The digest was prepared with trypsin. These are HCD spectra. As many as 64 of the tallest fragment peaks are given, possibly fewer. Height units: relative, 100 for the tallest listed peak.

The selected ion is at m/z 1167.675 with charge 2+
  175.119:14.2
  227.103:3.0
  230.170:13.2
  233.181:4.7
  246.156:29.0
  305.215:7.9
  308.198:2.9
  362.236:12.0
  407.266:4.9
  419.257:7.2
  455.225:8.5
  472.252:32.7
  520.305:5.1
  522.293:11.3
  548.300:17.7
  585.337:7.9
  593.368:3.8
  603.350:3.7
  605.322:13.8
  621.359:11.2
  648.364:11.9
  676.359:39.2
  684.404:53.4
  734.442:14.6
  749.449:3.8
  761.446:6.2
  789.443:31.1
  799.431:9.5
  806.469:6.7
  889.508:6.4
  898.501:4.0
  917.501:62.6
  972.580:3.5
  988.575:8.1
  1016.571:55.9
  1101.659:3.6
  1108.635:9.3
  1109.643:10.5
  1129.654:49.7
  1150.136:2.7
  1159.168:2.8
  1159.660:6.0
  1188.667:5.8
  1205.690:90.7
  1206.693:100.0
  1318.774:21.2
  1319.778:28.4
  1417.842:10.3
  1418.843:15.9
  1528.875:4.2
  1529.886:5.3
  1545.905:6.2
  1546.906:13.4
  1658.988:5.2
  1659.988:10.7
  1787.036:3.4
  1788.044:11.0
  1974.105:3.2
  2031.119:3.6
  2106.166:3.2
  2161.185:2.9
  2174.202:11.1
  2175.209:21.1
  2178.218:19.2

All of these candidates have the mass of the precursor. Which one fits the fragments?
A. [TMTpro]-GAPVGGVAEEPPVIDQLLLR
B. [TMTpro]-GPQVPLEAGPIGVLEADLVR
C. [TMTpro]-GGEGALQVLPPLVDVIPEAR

Candidate C: [TMTpro]-GGEGALQVLPPLVDVIPEAR. The counts of b and y ions that match are 2 for A, 2 for B and 24 for C.

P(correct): 0.99
Marked peaks:
- 175.119: y1 +R
- 246.156: y2 +A
- 472.252: y4 +PE
- 585.337: y5 +I
- 684.404: y6 +V
- 799.431: y7 +D
- 898.501: y8 +V
- 1108.635: y10 +PL
- 1205.690: y11 +P
- 603.350: y11^2+
- 1318.774: y12 +L
- 1417.842: y13 +V
- 1545.905: y14 +Q
- 1658.988: y15 +L
- 1787.036: y17 +GA
- 362.236: b1 +[TMTpro]-G
- 419.257: b2 +G
- 548.300: b3 +E
- 605.322: b4 +G
- 676.359: b5 +A
- 789.443: b6 +L
- 917.501: b7 +Q
- 1016.571: b8 +V
- 1129.654: b9 +L
- 455.225: y4-NH3
- 1188.667: y11-NH3
- 1528.875: y14-NH3
- 1418.843: b12-H2O
- 520.305: a3
- 648.364: a5
- 761.446: a6
- 889.508: a7
- 988.575: a8
- 1101.659: a9
- 1159.168: precursor-NH3^2+
- 227.103: internal PE
- 308.198: internal LPP
- 407.266: internal VLPP
- 522.293: internal PPLVD
- 621.359: internal PPLVDV
- 305.215: intact tag
- 1109.643: y10 13C
- 1159.660: precursor-NH3^2+ 13C
- 1206.693: y11 13C
- 1319.778: y12 13C
- 1529.886: y14-NH3 13C